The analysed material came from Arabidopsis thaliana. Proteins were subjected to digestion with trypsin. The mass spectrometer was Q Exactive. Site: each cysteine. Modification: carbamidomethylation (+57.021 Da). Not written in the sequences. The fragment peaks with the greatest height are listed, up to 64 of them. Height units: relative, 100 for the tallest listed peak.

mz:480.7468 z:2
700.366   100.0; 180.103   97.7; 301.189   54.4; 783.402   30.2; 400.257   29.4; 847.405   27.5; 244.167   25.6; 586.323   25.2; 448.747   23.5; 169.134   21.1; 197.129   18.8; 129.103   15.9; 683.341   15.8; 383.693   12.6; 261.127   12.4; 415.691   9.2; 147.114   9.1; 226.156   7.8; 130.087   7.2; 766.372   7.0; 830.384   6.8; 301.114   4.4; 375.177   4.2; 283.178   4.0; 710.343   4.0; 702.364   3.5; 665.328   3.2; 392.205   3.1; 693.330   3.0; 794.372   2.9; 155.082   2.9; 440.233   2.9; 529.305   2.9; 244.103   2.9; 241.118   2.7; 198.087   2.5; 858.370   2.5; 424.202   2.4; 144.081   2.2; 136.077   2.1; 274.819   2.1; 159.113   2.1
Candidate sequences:
- LM(ox)NGEVGPK (confidence 0.99)
Modifications: oxidation on M2 | Calculated monoisotopic mass: 959.4746 Da | Mass error: +4.6 ppm | Cleavages seen: 8 of 8 | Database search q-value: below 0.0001
Assigned peaks:
y1: 147.114
y2: 244.167
y3: 301.189
y4: 400.257
y5: 529.305
y6: 586.323
y7: 700.366
y8: 847.405
y8 2+: 424.202
b2: 261.127
b3: 375.177
y1-H2O: 129.103
y1-NH3: 130.087
y2-H2O: 226.156
y3-H2O: 283.178
y7-NH3: 683.341
y8-CH4SO: 783.402
y8-NH3: 830.384
y8-CH4SO 2+: 392.205
y8-NH3 2+: 415.691
b2-CH4SO: 197.129
precursor-CH4SO 2+: 448.747
GP internal: 155.082
NGE internal: 301.114